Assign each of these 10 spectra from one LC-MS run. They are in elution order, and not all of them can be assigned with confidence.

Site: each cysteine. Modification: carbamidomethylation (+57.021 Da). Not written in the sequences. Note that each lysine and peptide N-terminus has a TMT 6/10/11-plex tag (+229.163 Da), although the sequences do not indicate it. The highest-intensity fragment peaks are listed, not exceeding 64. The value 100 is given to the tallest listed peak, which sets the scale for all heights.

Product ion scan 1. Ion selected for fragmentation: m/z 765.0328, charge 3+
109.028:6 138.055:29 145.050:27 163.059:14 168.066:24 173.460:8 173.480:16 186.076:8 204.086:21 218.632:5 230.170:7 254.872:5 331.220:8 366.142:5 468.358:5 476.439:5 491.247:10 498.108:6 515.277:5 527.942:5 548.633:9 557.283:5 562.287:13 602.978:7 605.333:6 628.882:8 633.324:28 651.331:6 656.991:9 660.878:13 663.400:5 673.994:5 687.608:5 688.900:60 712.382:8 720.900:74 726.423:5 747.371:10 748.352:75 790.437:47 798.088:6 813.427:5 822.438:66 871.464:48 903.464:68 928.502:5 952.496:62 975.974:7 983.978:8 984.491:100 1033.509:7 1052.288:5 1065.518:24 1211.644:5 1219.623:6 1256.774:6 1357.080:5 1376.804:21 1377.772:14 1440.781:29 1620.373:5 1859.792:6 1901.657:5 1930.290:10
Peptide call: no reliable match

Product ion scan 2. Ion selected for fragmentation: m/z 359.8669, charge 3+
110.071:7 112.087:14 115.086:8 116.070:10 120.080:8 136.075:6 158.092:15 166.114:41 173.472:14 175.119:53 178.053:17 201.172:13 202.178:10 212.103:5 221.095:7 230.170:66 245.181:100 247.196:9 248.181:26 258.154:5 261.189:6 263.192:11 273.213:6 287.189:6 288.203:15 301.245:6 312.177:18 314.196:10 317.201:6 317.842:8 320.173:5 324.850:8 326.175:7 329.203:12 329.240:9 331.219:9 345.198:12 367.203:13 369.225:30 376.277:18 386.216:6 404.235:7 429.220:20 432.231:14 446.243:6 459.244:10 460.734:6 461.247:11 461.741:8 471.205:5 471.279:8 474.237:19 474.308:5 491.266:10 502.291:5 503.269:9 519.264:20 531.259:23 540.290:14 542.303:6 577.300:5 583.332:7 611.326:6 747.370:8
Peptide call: DSSIDRR (prob. 0.85)
Modified residues: only the fixed ones | Backbone bonds with an ion: 6 of 6
Ions assigned: y1 +R = 175.119, y2 +R = 331.219, y2^2+ = 166.114, y3 +D = 446.243, y6^2+ +SSI = 367.203, b1 +D = 345.198, b2 +S = 432.231, b3 +S = 519.264, b5 +ID = 747.370, y1-NH3 = 158.092, y2-NH3 = 314.196, y3-NH3 = 429.220, y4-NH3 = 542.303, a1 = 317.201, a2 = 404.235, a3 = 491.266, immonium R-NH3 = 112.087, intact tag = 230.170

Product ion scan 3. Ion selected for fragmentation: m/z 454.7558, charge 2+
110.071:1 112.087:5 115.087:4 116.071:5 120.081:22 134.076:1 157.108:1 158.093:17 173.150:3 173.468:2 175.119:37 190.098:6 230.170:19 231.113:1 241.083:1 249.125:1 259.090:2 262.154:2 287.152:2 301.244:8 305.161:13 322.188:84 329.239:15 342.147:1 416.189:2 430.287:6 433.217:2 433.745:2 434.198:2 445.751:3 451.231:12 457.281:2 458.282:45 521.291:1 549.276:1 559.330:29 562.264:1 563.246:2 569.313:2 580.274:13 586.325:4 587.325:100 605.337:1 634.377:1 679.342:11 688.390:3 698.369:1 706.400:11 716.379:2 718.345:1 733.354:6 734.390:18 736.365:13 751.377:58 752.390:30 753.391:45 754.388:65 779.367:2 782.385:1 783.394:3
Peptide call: not identified

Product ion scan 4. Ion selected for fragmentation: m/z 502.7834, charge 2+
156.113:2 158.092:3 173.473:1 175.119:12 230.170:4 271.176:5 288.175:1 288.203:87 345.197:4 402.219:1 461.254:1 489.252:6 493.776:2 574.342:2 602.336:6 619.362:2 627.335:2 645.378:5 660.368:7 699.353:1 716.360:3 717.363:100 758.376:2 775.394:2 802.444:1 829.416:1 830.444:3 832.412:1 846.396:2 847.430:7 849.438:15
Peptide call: DGSLDLR (prob. 0.95)
Modified residues: only the fixed ones | Backbone bonds with an ion: 6 of 6
Ions assigned: y1 +R = 175.119, y2 +L = 288.203, y6 = 660.368, b1 +D = 345.197, b2 +G = 402.219, b3 +S = 489.252, b4 +L = 602.336, b5 +D = 717.363, b6 +L = 830.444, y1-NH3 = 158.092, y2-NH3 = 271.176, b5-H2O = 699.353, a3 = 461.254, a4 = 574.342, p-H2O^2+ = 493.776, intact tag = 230.170

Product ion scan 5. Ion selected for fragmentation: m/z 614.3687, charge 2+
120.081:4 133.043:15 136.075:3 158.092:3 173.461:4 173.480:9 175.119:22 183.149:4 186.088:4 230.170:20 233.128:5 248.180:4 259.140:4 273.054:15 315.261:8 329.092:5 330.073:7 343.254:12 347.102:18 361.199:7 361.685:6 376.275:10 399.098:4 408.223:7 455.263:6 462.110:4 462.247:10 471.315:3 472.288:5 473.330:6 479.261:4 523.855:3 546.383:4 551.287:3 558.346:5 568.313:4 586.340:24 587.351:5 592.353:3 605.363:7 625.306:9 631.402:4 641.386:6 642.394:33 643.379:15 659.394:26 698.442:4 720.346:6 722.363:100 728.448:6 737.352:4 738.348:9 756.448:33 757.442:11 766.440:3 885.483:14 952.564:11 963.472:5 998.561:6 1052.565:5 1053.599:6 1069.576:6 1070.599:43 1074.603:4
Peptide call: IQDGLPVTR (prob. 0.80)
Ions assigned: y1 +R = 175.119, y4 +PVT = 472.288, y6 +GL = 642.394, y8 +QD = 885.483, b1 +I = 343.254, b2 +Q = 471.315, b3 +D = 586.340, b5 +GL = 756.448, b7 +PV = 952.564, y1-NH3 = 158.092, y2-NH3 = 259.140, y4-NH3 = 455.263, a1 = 315.261, a3 = 558.346, a5 = 728.448, p-H2O^2+ = 605.363, intact tag = 230.170

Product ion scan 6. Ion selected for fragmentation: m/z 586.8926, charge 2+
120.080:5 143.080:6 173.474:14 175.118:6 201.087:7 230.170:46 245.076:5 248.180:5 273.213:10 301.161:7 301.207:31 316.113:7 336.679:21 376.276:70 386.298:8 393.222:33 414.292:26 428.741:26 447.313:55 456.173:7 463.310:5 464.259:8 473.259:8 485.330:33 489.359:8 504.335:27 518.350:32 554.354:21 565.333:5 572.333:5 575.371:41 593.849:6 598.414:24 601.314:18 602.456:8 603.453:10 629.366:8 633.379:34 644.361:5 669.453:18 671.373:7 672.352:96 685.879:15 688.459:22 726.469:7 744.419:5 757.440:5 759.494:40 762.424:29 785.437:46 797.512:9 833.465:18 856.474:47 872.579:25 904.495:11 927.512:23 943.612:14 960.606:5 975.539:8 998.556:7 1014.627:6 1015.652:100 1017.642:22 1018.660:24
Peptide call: AIAIAGAK (prob. 0.95)
Modified residues: only the fixed ones | Backbone bonds with an ion: 7 of 7
Ions assigned: y1 +K = 376.276, y2 +A = 447.313, y3 +G = 504.335, y4 +A = 575.371, y5 +I = 688.459, y6 +A = 759.494, y7 +I = 872.579, b1 +A = 301.207, b2 +I = 414.292, b3 +A = 485.330, b4 +I = 598.414, b5 +A = 669.453, b6 +G = 726.469, b7 +A = 797.512, a1 = 273.213, a2 = 386.298, intact tag = 230.170

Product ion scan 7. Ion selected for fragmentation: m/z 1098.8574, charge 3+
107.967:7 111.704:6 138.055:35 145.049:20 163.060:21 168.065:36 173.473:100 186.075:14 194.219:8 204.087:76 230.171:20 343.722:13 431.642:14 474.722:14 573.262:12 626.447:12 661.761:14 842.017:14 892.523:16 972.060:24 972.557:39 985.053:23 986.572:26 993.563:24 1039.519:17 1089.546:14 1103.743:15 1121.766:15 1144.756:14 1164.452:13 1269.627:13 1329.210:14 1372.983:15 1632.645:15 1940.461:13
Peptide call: not identified

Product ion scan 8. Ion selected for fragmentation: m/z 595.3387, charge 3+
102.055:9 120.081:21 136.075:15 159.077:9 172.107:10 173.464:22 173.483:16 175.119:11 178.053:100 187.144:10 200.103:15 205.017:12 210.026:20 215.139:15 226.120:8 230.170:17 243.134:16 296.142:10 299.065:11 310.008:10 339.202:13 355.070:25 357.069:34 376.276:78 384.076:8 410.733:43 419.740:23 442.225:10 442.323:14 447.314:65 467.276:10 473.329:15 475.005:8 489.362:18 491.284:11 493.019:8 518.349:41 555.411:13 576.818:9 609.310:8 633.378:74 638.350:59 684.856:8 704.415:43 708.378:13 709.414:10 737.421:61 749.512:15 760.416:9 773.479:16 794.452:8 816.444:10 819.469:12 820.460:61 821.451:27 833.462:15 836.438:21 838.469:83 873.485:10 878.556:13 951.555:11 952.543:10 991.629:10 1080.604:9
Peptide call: unknown

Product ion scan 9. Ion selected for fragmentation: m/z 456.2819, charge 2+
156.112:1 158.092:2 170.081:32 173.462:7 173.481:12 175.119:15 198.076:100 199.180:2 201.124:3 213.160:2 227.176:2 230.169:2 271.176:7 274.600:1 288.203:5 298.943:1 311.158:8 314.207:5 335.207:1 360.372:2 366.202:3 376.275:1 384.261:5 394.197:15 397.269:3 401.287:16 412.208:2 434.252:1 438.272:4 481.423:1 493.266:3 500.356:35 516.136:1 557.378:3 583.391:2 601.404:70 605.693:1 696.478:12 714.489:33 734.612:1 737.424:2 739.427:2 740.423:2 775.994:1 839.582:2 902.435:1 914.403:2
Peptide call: unassigned

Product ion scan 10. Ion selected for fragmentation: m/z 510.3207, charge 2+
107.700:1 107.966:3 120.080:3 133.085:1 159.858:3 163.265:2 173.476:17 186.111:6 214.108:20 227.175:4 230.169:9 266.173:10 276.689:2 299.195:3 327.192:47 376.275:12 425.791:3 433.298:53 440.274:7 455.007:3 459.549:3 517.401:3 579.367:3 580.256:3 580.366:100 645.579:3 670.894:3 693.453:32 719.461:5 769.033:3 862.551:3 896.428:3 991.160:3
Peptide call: no peptide assigned

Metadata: The sample originates from Chlamydomonas reinhardtii. Conditions of this sample: material: extracellular vesicles from culture medium. Digestion enzyme: trypsin. Acquisition details: instrument Orbitrap Fusion, fragmentation HCD.